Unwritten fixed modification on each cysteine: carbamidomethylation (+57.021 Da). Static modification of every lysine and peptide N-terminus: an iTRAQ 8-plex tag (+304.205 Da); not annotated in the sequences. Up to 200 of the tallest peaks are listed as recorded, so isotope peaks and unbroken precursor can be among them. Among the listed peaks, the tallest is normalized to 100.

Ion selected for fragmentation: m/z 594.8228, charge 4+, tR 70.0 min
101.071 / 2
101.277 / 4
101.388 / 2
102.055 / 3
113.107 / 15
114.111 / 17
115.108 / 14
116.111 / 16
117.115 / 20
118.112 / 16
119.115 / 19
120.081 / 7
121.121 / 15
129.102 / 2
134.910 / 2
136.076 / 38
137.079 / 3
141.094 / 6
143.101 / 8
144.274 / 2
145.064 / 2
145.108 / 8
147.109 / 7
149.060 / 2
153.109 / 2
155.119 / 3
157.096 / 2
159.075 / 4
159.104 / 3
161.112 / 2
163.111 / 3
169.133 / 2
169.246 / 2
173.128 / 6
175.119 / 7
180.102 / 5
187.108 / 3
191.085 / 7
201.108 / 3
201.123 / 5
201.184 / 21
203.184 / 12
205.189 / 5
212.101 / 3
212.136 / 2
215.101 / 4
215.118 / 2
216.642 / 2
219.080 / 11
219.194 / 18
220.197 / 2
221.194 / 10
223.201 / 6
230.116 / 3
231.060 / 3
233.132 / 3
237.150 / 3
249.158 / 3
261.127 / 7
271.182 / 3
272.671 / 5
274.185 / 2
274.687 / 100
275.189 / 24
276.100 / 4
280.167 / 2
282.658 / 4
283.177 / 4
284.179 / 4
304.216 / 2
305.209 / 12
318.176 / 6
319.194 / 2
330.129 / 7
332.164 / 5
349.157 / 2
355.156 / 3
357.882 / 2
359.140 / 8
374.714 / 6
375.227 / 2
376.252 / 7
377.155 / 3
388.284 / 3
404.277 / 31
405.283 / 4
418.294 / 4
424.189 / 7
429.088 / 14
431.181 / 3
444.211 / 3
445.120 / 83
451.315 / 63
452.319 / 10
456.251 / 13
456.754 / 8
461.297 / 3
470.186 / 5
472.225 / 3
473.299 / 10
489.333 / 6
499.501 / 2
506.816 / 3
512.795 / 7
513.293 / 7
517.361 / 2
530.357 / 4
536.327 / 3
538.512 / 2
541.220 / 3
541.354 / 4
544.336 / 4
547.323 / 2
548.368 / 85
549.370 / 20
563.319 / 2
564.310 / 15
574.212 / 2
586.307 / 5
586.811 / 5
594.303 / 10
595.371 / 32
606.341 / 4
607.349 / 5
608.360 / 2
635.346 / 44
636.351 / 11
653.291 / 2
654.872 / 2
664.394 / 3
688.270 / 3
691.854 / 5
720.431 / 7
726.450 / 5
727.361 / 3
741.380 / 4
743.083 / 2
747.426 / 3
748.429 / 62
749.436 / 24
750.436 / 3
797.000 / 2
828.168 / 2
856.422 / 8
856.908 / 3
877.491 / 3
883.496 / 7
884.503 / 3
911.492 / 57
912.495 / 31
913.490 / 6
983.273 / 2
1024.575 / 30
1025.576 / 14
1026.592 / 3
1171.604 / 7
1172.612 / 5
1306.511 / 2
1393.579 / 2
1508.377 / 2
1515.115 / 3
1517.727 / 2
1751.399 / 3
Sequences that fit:
1. VCALYIM[+15.9949]AGTVDDVPK | 99%
Monoisotopic mass: 2375.2690 Da | Precursor mass error: -2.9 ppm | Backbone bonds with an ion: 10 of 15 | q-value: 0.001 | Observed mass: 2375.262 Da | Order not fixed by the main ion series: A8-V11, D12-V14
Annotation:
m/z 113.107: reporter
m/z 114.111: reporter
m/z 115.108: reporter
m/z 116.111: reporter
m/z 117.115: reporter
m/z 118.112: reporter
m/z 119.115: reporter
m/z 121.121: reporter
m/z 136.076: imm. Y
m/z 137.079: imm. Y iso1
m/z 159.075: int GT
m/z 173.128: int TV-CO
m/z 187.108: int VD-CO
m/z 191.085: int M[+15.9949]A-CO
m/z 201.123: int TV
m/z 212.101: int AGT-H2O
m/z 215.101: int VD
m/z 219.080: int M[+15.9949]A
m/z 230.116: int AGT
m/z 231.060: int DD
m/z 233.132: int IM[+15.9949]-CO
m/z 261.127: int IM[+15.9949]
m/z 274.687: y2++
m/z 275.189: y2++ iso1
m/z 276.100: int M[+15.9949]AG
m/z 305.209: cleaved tag
m/z 330.129: int VDD
m/z 332.164: int IM[+15.9949]A
m/z 404.277: b1+
m/z 405.283: b1+ iso1
m/z 424.189: int YIM[+15.9949]
m/z 431.181: int TVDD
m/z 451.315: y1+
m/z 452.319: y1+ iso1
m/z 530.357: y2-H2O+
m/z 548.368: y2+
m/z 549.370: y2+ iso1
m/z 564.310: b2+
m/z 607.349: a3+
m/z 608.360: a3+ iso1
m/z 635.346: b3+
m/z 636.351: b3+ iso1
m/z 720.431: a4+
m/z 748.429: b4+
m/z 749.436: b4+ iso1
m/z 750.436: b4+ iso2
m/z 877.491: y5+
m/z 883.496: a5+
m/z 884.503: a5+ iso1
m/z 911.492: b5+
m/z 912.495: b5+ iso1
m/z 913.490: b5+ iso2
m/z 1024.575: b6+
m/z 1025.576: b6+ iso1
m/z 1026.592: b6+ iso2
m/z 1171.604: b7+
m/z 1172.612: b7+ iso1

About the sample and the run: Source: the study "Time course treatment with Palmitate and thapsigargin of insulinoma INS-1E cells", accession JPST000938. The sample derives from Rattus rattus. Recorded for this sample: material: INS-1E insulinoma cells; strain: INS-1E. Protease: trypsin. Fragmentation by HCD; spectra measured on LTQ Orbitrap Velos.